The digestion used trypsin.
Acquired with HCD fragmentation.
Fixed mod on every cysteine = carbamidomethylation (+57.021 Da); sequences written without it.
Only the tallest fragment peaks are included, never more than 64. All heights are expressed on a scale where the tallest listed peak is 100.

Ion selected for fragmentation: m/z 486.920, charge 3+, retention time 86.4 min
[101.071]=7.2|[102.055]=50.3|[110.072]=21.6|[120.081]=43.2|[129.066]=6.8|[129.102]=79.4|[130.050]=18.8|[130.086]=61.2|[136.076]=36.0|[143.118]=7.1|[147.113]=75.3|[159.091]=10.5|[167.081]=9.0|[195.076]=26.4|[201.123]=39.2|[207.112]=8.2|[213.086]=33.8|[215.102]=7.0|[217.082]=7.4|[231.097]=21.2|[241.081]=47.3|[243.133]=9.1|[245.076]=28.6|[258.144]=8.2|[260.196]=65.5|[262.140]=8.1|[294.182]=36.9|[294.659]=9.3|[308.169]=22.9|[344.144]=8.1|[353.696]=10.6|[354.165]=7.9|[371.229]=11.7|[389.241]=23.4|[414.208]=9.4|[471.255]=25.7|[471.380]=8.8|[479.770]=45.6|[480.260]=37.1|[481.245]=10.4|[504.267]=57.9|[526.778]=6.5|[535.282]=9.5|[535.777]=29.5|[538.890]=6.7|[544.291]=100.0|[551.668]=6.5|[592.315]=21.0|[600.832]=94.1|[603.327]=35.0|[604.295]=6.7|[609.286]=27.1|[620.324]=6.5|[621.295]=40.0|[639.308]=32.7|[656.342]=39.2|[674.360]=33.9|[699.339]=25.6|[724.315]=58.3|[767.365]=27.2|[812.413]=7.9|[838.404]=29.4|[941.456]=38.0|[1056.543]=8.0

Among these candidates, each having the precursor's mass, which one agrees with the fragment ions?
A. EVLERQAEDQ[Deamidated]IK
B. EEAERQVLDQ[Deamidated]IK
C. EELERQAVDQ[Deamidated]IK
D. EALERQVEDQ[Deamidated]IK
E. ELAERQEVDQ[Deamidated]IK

Chosen: C (EELERQAVDQ[Deamidated]IK).

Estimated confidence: very high, 99%
Matched peaks:
mz,ion
101.071,imm Q
102.055,a1
129.102,y1-H2O
130.086,y1-NH3
147.113,y1
215.102,VD internal
217.082,DQ[Deamidated]-CO internal
231.097,a2
241.081,b2-H2O
243.133,EL internal
245.076,DQ[Deamidated] internal
260.196,y2
344.144,VDQ[Deamidated] internal
354.165,b3-H2O
371.229,y3-H2O
389.241,y3
414.208,ERQ internal
471.255,y8-NH3++
479.770,y8++
481.245,precursor-NH3+++
504.267,y4
535.282,y9-H2O++
535.777,y9-NH3++
544.291,y9++
592.315,y10-NH3++
600.832,y10++
603.327,y5
639.308,b5-H2O
656.342,y11-H2O++
767.365,b6-H2O
838.404,b7-H2O